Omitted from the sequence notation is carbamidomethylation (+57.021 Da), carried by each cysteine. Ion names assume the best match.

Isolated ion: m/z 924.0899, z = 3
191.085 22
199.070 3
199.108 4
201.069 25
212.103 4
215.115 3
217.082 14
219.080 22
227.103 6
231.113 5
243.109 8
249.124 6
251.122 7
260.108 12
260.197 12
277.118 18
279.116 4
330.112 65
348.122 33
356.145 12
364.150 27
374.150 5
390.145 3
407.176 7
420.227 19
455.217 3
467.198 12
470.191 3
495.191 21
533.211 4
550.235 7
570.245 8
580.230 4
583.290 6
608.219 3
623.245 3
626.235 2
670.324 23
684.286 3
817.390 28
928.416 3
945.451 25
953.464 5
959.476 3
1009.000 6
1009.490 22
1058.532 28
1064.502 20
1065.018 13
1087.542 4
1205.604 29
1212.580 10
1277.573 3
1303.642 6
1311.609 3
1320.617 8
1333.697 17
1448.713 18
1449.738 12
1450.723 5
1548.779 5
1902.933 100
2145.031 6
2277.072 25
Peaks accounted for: y2 at 260.197, y3 at 420.227, y4 at 583.290, y5 at 670.324, y6 at 817.390, y7 at 945.451, y8 at 1058.532, y9 at 1205.604, y10 at 1333.697, y11 at 1448.713, y15 at 1902.933, y17 at 2145.031, b2 at 219.080, b3 at 348.122, b4 at 495.191, b5 at 626.235, y7-17 at 928.416, y17-17(2+) at 1064.502, y21-17(2+) at 1311.609, b2-18 at 201.069, b3-18 at 330.112, b5-18 at 608.219, a2 at 191.085, a4 at 467.198, internal-SE-18 at 199.070, internal-PE-28 at 199.108, internal-NP at 212.103, internal-QN-28 at 215.115, internal-SE at 217.082, internal-PE at 227.103, internal-QN at 243.109, internal-EF-28 at 249.124, internal-FM-28 at 251.122, internal-MQ at 260.108, internal-EF at 277.118, internal-FM at 279.116, internal-PEE at 356.145, internal-SEF at 364.150, internal-MQN at 374.150, internal-FMQ at 407.176, internal-NPEE at 470.191
Top candidate: MSEFMQNPEEVDKFLQFSYCIK
Chance of being right: 99%
Lower-ranked matches: n/a
Theoretical neutral mass: 2769.2488 Da
Mass error: -0.4 ppm
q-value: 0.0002
Protein match: succinate dehydrogenase (sdhB, A0A060HCL0)
Location: 159-180
Protein's organism: Nitrososphaera viennensis
Order not fixed by the main ion series: M1-S2, Q6-N7, P8-V11, I21-K22

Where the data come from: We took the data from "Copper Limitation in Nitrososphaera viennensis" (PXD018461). The biological material was derived from Nitrososphaera viennensis EN76. The digest was prepared with trypsin. Instrument: Q Exactive Plus. Charge deconvolution was applied to those fragments whose charge was readable.